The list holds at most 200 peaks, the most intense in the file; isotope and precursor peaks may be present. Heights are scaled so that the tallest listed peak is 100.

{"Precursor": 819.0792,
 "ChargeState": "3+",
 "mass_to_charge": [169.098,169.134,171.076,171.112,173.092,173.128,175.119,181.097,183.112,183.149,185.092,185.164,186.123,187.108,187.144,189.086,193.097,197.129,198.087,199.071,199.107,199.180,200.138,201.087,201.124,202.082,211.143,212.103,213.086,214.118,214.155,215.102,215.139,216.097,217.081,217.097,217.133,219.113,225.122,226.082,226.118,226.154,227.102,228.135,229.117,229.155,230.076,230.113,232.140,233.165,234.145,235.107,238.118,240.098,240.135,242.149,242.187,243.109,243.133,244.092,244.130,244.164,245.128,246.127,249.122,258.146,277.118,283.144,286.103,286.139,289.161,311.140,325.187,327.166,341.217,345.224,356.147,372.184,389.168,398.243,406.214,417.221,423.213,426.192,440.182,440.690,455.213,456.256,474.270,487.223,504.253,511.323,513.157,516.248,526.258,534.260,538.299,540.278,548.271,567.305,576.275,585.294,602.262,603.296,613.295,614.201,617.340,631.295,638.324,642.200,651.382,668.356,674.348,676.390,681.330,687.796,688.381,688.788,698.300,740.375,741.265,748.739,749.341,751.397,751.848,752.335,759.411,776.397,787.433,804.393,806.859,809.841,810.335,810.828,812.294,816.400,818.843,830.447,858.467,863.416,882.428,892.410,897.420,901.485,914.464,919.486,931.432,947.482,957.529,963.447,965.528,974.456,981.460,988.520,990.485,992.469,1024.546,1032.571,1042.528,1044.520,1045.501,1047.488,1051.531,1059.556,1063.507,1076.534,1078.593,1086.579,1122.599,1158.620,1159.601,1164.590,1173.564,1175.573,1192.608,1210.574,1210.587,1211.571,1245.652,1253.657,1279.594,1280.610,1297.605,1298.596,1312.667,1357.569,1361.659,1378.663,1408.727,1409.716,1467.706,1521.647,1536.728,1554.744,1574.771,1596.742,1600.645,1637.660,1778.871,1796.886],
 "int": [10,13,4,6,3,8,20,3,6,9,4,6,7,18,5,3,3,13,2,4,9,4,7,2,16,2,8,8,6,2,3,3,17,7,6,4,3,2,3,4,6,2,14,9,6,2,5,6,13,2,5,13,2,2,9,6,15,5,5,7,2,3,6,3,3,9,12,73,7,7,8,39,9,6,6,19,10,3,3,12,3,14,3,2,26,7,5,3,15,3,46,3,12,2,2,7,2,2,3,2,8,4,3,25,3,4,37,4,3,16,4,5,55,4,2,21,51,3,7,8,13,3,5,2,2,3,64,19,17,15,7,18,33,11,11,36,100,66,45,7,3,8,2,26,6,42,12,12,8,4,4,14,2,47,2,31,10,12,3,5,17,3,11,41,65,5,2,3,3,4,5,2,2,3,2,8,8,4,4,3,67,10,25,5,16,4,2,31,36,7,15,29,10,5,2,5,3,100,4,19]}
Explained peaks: 175.12 = y1 +R | 289.16 = y2 +N | 417.22 = y3 +Q | 504.25 = y4 +S | 617.34 = y5 +L | 688.38 = y6 +A | 759.41 = y7 +A | 830.45 = y8 +A | 901.49 = y9 +A | 988.52 = y10 +S | 1059.56 = y11 +A | 1158.62 = y12 +V | 1245.65 = y13 +S | 576.28 = b4 | 776.40 = b6 +SL | 992.47 = b8 +SE | 1063.51 = b9 +A | 1210.57 = b10 +F | 1297.61 = b11 +S | 1467.71 = b13 +VA | 1554.74 = b14 +S | 487.22 = y4-17 | 1042.53 = y11-17 | 423.21 = b7-18(2+) | 974.46 = b8-18 | 1045.50 = b9-18 | 1279.59 = b11-18 | 1378.66 = b12-18 | 1536.73 = b14-18 | 804.39 = b15-18(2+) | 169.10 = int(SV-18) | 171.11 = int(VA) | 173.09 = int(EA-28) | 173.13 = int(SL-28) | 183.11 = int(SL-18) | 187.11 = int(SV) | 189.09 = int(ES-28) | 198.09 = int(SQ-18) | 199.07 = int(ES-18) | 201.09 = int(EA) | 201.12 = int(SL) | 212.10 = int(ASA-18) | 214.12 = int(AAA) | 216.10 = int(SQ) | 217.08 = int(ES) | 217.10 = int(FS-18) | 219.11 = int(AF) | 230.11 = int(ASA) | 235.11 = int(FS) | 240.14 = int(SVA-18) | 243.11 = int(QN) | 249.12 = int(FE-28) | 258.15 = int(SVA) | 277.12 = int(FE) | 1211.57 = b10 isotope
Interpretation: K[Carbamidomethyl]NFESLSEAFSVASAAAALSQNR 70%; alternatively KNFE[Carbamidomethyl]SLSEAFSVASAAAALSQNR 10%; alternatively [Carbamidomethyl]-KNFESLSEAFSVASAAAALSQNR 5%
The fragments leave the site open.
Protein: Dolichyl-diphosphooligosaccharide--protein glycosyltransferase subunit 2 (Rpn2, Q9DBG6)
Position in protein: 244-266
Precursor neutral mass: 2454.216 Da

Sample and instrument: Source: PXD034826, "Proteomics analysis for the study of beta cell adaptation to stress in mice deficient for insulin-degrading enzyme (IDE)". Sample from Mus musculus. Experimental condition: strain: NOD; material: pancreatic islets. The digestion used trypsin. Spectra were acquired on timsTOF. The peak lists were processed by MaxQuant, which moves fragments of known charge to their 1+ m/z.